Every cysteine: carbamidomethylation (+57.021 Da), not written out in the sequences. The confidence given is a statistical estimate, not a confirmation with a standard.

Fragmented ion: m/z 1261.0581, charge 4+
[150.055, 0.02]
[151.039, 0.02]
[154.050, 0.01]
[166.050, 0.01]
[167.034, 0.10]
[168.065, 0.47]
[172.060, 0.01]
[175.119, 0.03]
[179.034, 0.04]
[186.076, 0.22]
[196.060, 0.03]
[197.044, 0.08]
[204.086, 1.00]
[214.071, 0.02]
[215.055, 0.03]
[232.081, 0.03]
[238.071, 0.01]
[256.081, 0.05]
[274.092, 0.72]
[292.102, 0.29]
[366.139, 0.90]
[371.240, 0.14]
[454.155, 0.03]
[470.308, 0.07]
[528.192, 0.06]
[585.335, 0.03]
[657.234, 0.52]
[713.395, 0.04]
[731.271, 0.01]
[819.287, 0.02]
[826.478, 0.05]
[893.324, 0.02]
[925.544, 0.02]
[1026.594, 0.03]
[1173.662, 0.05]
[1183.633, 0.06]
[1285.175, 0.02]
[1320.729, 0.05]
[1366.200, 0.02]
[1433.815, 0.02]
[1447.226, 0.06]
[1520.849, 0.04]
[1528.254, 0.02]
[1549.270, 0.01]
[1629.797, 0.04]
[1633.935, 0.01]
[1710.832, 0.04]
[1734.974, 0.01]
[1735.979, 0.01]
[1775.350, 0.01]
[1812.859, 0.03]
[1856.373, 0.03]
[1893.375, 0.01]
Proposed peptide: VSNQTLSLFFTVLQDVPVR carrying about 2878 Da of N-glycan of unsettled composition - very likely
Measured neutral mass: 5040.203 Da
Identified fragments: 175.119 -> y1 | 371.240 -> y3 | 470.308 -> y4 | 585.335 -> y5 | 713.395 -> y6 | 826.478 -> y7 | 925.544 -> y8 | 1026.594 -> y9 | 1173.662 -> y10 | 1320.729 -> y11 | 1433.815 -> y12 | 1520.849 -> y13 | 1633.935 -> y14 | 1734.974 -> y15 | 168.065 -> oxonium HexNAc-2H2O | 186.076 -> oxonium HexNAc-H2O | 204.086 -> oxonium HexNAc | 274.092 -> oxonium NeuAc-H2O | 292.102 -> oxonium NeuAc | 366.139 -> oxonium HexHexNAc | 528.192 -> oxonium Hex2HexNAc | 657.234 -> oxonium HexHexNAcNeuAc | 1183.633 -> Y1++ | 1285.175 -> Y2++ | 1366.200 -> Y3++ | 1447.226 -> Y4++ | 1528.254 -> Y5++ | 1735.979 -> y15 13C

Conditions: Proteins digested either in solution (ISD) or by protein aggregation capture (PAC); optional plasma pretreatments coded SMSC and RPR; LC-MS/MS proteomics. Conditions of this sample: material: plasma. Peptides were produced with trypsin as the protease. How were the ions fragmented? By HCD.